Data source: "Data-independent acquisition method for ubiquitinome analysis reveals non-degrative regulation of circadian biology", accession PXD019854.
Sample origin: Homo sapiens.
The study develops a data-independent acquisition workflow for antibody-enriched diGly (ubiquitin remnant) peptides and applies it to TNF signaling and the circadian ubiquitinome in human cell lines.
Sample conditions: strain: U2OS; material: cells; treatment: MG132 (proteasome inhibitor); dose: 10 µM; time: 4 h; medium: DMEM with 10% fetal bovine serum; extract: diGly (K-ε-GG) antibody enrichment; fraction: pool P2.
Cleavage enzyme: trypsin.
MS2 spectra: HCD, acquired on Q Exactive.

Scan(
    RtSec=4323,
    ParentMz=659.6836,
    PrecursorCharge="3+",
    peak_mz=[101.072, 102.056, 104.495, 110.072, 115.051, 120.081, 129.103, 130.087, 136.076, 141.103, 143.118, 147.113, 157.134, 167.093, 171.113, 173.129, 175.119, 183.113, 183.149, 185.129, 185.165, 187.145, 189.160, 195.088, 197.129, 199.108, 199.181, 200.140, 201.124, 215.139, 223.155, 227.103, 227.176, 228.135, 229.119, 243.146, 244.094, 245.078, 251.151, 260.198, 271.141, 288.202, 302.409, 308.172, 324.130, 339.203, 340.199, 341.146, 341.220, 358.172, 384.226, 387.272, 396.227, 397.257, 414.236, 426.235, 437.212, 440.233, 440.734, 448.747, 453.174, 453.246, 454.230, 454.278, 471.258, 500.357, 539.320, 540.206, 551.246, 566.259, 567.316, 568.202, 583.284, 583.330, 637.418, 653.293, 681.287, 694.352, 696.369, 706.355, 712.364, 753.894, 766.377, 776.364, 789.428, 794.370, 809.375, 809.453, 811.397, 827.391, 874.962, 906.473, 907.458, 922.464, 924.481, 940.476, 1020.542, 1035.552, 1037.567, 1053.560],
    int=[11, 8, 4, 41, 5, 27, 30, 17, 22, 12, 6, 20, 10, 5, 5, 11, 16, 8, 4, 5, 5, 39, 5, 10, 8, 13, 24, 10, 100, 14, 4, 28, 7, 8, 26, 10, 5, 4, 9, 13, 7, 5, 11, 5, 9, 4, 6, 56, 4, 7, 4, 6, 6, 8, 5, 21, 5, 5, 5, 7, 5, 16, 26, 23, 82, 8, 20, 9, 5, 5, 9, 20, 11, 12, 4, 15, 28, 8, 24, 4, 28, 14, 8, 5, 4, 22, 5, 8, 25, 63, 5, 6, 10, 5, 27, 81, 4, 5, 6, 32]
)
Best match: DLK(+114.04)PENILLDEEGHIK (confident, 99%)
Chemical formula: C86H141N23O30; Cleavages seen: 11 of 15; Neutral mass: 1976.029 Da; Order taken from the database: D1-L2, P4-N6
Assigned peaks: 147.113 -> y_1; 260.198 -> y_2; 397.257 -> y_3; 454.278 -> y_4; 712.364 -> y_6; 827.391 -> y_7; 940.476 -> y_8; 1053.560 -> y_9; 753.894 -> y_13++; 874.962 -> y_14++; 229.119 -> b_2; 471.258 -> b_3; 811.397 -> b_6; 924.481 -> b_7; 1037.567 -> b_8; 129.103 -> y_1-H2O; 130.087 -> y_1-NH3; 694.352 -> y_6-H2O; 809.375 -> y_7-H2O; 922.464 -> y_8-H2O; 1035.552 -> y_9-H2O; 696.369 -> y_12-H2O++; 453.246 -> b_3-H2O; 454.230 -> b_3-NH3; 794.370 -> b_6-NH3; 906.473 -> b_7-H2O; 907.458 -> b_7-NH3; 1020.542 -> b_8-NH3; 567.316 -> b_9-NH3++; 201.124 -> a_2; 167.093 -> int. GH-CO; 195.088 -> int. GH; 199.108 -> int. PE-CO; 199.181 -> int. IL-CO; 200.140 -> int. NI-CO; 223.155 -> int. HI-CO; 227.103 -> int. PE; 227.176 -> int. IL; 228.135 -> int. NI; 244.094 -> int. EN; 245.078 -> int. DE; 251.151 -> int. HI; 308.172 -> int. GHI; 324.130 -> int. EGH; 340.199 -> int. K(+114.04)P; 341.146 -> int. PEN; 341.220 -> int. NIL; 437.212 -> int. EGHI; 453.174 -> int. EEGH; 583.284 -> int. K(+114.04)PEN; 102.056 -> imm. E; 110.072 -> imm. H